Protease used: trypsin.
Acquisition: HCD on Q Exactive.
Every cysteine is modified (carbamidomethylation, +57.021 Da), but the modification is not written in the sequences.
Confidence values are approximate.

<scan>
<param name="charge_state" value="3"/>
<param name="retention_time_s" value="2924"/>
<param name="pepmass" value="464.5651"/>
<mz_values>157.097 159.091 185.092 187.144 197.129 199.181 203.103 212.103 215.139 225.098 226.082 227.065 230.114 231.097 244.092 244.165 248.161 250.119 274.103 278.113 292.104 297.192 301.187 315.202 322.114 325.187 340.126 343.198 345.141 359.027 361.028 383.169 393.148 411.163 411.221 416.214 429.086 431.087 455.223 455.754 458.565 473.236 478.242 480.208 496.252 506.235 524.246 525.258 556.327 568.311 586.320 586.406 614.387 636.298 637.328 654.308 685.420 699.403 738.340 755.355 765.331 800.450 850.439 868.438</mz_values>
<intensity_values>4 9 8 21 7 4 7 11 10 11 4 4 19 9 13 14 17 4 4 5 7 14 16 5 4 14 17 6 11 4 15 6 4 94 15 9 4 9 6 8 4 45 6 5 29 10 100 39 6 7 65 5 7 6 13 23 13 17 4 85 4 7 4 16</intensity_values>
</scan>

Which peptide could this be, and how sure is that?
HSDAIITENYTK
Estimated confidence: 99%

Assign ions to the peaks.
y2 248.161
y3 411.221
y4 525.258
y5 654.308
y6 755.355
y7 868.438
b2 225.098
b3 340.126
b4 411.163
b5 524.246
b6 637.328
y5-H2O 636.298
y7-H2O 850.439
b3-H2O 322.114
b4-H2O 393.148
b5-H2O 506.235
a4 383.169
a5 496.252
p-H2O³⁺ 458.565
IT-CO internal 187.144
IT-H2O internal 197.129
TE-CO internal 203.103
IT internal 215.139
EN-H2O internal 226.082
TE internal 231.097
EN internal 244.092
NY-CO internal 250.119
SDA internal 274.103
NY internal 278.113
TEN internal 345.141

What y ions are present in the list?
y2, y3, y4, y5, y6 and y7.

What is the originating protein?
Gamma-glutamyl phosphate reductase (proA, O67166), residues 346 to 357.

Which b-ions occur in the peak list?
b2, b3, b4, b5 and b6.

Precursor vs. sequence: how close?
Referenced to the computed m/z of 464.5649, the error is +0.4 ppm.